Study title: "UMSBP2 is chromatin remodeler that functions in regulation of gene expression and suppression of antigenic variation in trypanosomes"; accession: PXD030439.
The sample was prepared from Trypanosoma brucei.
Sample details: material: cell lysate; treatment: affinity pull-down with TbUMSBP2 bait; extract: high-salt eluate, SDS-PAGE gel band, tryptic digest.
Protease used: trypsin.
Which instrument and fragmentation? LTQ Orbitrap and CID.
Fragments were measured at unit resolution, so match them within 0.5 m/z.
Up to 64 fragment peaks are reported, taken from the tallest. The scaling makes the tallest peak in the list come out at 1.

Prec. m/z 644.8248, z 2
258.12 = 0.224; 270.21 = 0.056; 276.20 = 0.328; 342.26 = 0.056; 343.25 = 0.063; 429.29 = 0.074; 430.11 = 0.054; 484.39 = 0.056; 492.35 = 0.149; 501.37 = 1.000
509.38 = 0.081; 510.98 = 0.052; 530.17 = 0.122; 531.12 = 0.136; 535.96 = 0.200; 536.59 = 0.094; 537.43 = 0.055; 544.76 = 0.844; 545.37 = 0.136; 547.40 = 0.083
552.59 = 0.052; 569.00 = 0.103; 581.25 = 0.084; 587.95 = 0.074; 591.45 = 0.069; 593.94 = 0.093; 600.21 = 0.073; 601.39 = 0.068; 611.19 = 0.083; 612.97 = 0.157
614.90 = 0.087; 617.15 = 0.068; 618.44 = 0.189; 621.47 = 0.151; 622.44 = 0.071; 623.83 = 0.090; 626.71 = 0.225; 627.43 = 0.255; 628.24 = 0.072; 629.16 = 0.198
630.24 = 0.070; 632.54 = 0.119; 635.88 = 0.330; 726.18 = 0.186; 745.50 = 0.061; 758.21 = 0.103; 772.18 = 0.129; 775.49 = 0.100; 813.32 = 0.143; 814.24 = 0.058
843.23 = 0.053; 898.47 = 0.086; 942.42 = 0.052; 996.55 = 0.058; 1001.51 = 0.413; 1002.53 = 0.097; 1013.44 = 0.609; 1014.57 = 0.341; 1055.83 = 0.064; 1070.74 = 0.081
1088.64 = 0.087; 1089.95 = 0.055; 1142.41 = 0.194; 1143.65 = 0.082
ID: SLSPEDIRDEK - 0.99
Elemental formula: C53H89N15O22 | Precursor error: +3.4 ppm | From protein: Glucose-6-phosphate 1-dehydrogenase (Tb10.70.5200, Q38BZ6) | Species: Trypanosoma brucei | Observed mass: 1287.635 Da | Order not shown by the fragments: S1-L2, P4-E5
Peak annotations: {"258.12": "y2-H2O", "270.21": "b3-H2O", "276.20": "y2", "501.37": "y8++", "530.17": "y4-NH3", "544.76": "y9++", "547.40": "y4", "611.19": "b6-H2O", "629.16": "b6", "630.24": "b6 13C", "635.88": "p-H2O++", "775.49": "y6", "898.47": "b8", "996.55": "b9-NH3", "1001.51": "y8", "1002.53": "y8 13C", "1013.44": "b9", "1014.57": "b9 13C", "1088.64": "y9", "1142.41": "b10"}